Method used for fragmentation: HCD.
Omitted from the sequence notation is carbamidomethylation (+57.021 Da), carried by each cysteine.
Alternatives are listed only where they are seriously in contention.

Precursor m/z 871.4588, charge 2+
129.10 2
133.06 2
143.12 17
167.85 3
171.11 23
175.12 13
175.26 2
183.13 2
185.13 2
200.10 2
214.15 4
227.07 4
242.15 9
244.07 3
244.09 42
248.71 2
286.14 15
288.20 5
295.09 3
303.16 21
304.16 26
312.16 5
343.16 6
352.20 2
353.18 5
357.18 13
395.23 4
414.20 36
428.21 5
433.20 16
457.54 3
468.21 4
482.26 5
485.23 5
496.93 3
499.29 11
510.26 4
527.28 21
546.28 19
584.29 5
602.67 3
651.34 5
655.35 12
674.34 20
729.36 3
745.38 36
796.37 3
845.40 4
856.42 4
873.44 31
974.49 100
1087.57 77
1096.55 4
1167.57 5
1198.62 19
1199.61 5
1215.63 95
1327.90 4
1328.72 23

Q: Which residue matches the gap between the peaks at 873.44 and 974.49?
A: The gap amounts to 101.05; the matching residue is threonine (T) at residue mass 101.05.

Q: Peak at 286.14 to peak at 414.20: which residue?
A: With a residue mass of 128.06, glutamine (Q) matches the gap of 128.06.

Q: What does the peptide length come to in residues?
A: 15 residues in total.

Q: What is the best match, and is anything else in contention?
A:
#1 AVDQIQLTQAQLEER (prob. 0.99)

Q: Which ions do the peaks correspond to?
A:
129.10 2 ?
133.06 2 ?
143.12 17 a2+
167.85 3 ?
171.11 23 b2+
175.12 13 y1+
175.26 2 ?
183.13 2 ?
185.13 2 ?
200.10 2 ?
214.15 4 int. QI-CO
227.07 4 ?
242.15 9 int. QI
244.07 3 ?
244.09 42 int. DQ
248.71 2 ?
286.14 15 b3+
288.20 5 ?
295.09 3 ?
303.16 21 ?
304.16 26 y2+
312.16 5 ?
343.16 6 int. VDQ
352.20 2 ?
353.18 5 ?
357.18 13 int. DQI
395.23 4 ?
414.20 36 b4+
428.21 5 ?
433.20 16 y3+
457.54 3 ?
468.21 4 ?
482.26 5 ?
485.23 5 int. DQIQ
496.93 3 ?
499.29 11 a5+
510.26 4 b5-NH3+
527.28 21 b5+
546.28 19 y4+
584.29 5 ?
602.67 3 ?
651.34 5 ?
655.35 12 ?
674.34 20 y5+
729.36 3 ?
745.38 36 y6+
796.37 3 ?
845.40 4 ?
856.42 4 y7-NH3+
873.44 31 y7+
974.49 100 y8+
1087.57 77 y9+
1096.55 4 ?
1167.57 5 ?
1198.62 19 ?
1199.61 5 ?
1215.63 95 y10+
1327.90 4 ?
1328.72 23 y11+